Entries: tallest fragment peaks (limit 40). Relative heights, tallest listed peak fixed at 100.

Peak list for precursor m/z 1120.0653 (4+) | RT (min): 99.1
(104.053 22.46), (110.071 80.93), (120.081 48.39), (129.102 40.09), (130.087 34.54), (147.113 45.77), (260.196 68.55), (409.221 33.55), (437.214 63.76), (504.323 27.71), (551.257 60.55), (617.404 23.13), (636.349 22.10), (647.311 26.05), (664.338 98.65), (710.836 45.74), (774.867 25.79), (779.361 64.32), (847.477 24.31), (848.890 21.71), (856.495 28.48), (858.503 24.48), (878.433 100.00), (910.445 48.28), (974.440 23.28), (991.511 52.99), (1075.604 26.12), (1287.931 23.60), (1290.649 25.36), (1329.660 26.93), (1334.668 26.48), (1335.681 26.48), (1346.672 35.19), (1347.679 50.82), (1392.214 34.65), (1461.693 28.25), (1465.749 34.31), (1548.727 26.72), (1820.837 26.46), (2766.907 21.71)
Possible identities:
1) LGEHNIDVLEGNEQFINAAKIITHPNFNGN(+0.98)TLDNDIMLIK at M+1 - 50%
2) LGEHNIDVLEGNEQFIN(+0.98)AAKIITHPNFNGN(+0.98)TLDNDIMLIK - 10%
3) LGEHNIDVLEGNEQFIN(+0.98)AAKIITHPNFNGNTLDN(+0.98)DIMLIK - 5%
4) LGEHNIDVLEGNEQFINAAKIITHPNFN(+0.98)GN(+0.98)TLDNDIMLIK - 5%
5) anything else - 30%
Precursor neutral mass: 4476.232 Da (M+1 peak)
Peaks accounted for (top candidate):
104.053: M immonium
110.071: H immonium
120.081: F immonium
129.102: y1-H2O
130.087: y1-NH3
147.113: y1
260.196: y2
409.221: a4
437.214: b4
504.323: y4
551.257: b5
617.404: y5
636.349: a6
647.311: b6-NH3
664.338: b6
710.836: b13^2
774.867: b14^2
779.361: b7
878.433: b8
910.445: y16^2
991.511: b9
1290.649: y11
1329.660: y12-H2O
1347.679: y12
1548.727: b14

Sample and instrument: The study covers Physcomitrium patens and Arabidopsis thaliana. The protease here was trypsin. For these measurements the instrument was Q Exactive.